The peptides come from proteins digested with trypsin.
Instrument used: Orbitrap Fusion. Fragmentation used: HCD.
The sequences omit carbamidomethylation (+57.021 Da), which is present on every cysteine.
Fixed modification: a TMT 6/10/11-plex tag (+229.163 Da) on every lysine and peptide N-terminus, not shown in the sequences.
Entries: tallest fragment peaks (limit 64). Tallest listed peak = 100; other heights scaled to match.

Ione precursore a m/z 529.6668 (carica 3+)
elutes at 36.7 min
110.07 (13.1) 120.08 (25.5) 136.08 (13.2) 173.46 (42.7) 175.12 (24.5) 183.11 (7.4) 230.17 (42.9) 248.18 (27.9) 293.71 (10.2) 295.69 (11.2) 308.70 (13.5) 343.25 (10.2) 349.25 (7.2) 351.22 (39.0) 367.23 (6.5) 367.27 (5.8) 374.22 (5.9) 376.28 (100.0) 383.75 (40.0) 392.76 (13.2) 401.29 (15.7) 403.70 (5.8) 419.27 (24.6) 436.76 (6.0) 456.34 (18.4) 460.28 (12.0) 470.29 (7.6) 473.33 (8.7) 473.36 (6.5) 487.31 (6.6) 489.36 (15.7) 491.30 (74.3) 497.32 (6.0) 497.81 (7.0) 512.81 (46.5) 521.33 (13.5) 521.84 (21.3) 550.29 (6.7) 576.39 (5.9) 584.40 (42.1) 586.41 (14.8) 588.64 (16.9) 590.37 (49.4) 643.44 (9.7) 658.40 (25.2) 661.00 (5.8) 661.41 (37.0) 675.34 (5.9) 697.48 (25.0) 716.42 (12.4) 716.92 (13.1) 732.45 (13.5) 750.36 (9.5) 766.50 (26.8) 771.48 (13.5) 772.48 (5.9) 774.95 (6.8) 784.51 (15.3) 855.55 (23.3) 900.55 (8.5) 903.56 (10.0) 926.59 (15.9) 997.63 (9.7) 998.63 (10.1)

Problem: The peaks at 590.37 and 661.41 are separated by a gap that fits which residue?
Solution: The gap comes to 71.04. The residue that fits is alanine (A), residue mass 71.04.

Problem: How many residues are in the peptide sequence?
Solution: Residues: 11.

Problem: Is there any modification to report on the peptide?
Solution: None to report.

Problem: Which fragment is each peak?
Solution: 376.28: y1 +K, 491.30: y2 +D, 590.37: y3 +V, 295.69: y3^2+, 661.41: y4 +A, 732.45: y5 +A, 343.25: b1 +L, 456.34: b2 +L, 584.40: b3 +Q, 697.48: b4 +L, 784.51: b5 +S, 855.55: b6 +A, 926.59: b7 +A, 997.63: b8 +A, 766.50: b5-H2O, 230.17: intact tag, 998.63: b8 M+1

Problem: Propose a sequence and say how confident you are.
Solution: LLQLSAAAVDK
Probability: 99%